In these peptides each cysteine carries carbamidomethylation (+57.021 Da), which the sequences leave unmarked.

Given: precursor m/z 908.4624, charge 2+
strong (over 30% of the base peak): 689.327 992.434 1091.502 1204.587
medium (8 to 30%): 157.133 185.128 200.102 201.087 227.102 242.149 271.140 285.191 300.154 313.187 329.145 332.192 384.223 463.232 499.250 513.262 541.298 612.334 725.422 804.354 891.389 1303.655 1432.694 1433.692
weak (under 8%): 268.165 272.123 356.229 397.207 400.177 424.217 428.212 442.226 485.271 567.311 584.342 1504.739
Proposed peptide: ALGAAEVLVTSDPEMGQK, probability 0.99
Mods: none
Chemical formula: C77H130N20O28S
Calculated mass: 1814.9084 Da
Precursor mass error: +1.0 ppm
Explained intensity: 86%
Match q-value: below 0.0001
Protein match: Oxidoreductase, zinc-binding dehydrogenase family (SPO1852, Q5LSB6)
Taxon: Ruegeria pomeroyi
Assignments:
332.19 y3
463.23 y4
689.33 y6
804.35 y7
891.39 y8
992.43 y9
1091.50 y10
1204.59 y11
1303.66 y12
1432.69 y13
185.13 b2
242.15 b3
313.19 b4
384.22 b5
513.26 b6
612.33 b7
725.42 b8
157.13 a2
285.19 a4
356.23 a5
485.27 a6
584.34 a7
200.10 int GAA
201.09 int AE
227.10 int PE
272.12 int AAE
300.15 int AEV
329.15 int GAAE
1433.69 y13 13C

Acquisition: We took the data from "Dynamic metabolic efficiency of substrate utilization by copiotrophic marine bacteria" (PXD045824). The study's record names Alteromonas macleodii and Ruegeria pomeroyi DSS-3. Sample details: strain: DSS-3; material: cells; medium: acetate. Cleavage enzyme: trypsin. The instrument used was Orbitrap Fusion.